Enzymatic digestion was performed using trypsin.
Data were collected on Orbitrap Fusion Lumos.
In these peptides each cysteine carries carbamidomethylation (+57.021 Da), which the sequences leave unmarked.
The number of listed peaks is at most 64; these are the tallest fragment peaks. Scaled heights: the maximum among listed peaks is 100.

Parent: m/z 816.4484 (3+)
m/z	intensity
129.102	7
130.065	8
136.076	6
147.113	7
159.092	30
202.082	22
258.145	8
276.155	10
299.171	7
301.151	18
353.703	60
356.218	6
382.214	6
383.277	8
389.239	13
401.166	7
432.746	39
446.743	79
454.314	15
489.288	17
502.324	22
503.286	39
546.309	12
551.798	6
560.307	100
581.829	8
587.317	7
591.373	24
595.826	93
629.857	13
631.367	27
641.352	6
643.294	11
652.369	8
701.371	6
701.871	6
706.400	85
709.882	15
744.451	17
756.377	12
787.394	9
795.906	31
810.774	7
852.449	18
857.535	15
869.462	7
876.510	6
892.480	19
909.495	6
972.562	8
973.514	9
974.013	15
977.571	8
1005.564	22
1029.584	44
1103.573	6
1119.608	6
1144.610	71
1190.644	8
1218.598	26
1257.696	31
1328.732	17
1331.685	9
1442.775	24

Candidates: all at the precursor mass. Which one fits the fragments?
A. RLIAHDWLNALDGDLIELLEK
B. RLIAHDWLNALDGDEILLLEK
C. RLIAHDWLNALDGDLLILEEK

The answer is RLIAHDWLNALDGDLIELLEK, option A. Count the b and y ions that match: 31 for A, 28 for B and 28 for C.

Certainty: high
Peaks accounted for: [(129.102, "y1-H2O"), (147.113, "y1"), (159.092, "Imm-W"), (258.145, "y2-H2O"), (276.155, "y2"), (299.171, "int(LNA)"), (353.703, "b6++"), (356.218, "int(LIE)"), (383.277, "b3"), (389.239, "y3"), (401.166, "int(LDGD)"), (446.743, "b7++"), (454.314, "b4"), (502.324, "y4"), (503.286, "b8++"), (551.798, "b9-NH3++"), (560.307, "b9++"), (587.317, "b10-NH3++"), (591.373, "b5"), (595.826, "b10++"), (631.367, "y5"), (652.369, "b11++"), (701.371, "b12-NH3++"), (701.871, "b12-NH3++ M+1"), (706.400, "b6"), (709.882, "b12++"), (744.451, "y6"), (787.394, "b14-NH3++"), (795.906, "b14++"), (810.774, "precursor-NH3+++"), (852.449, "b15++"), (857.535, "y7"), (892.480, "b7"), (972.562, "y8"), (973.514, "b17++"), (974.013, "b17++ M+1"), (977.571, "a8"), (1005.564, "b8"), (1029.584, "y9"), (1119.608, "b9"), (1144.610, "y10"), (1190.644, "b10"), (1257.696, "y11"), (1328.732, "y12"), (1442.775, "y13")]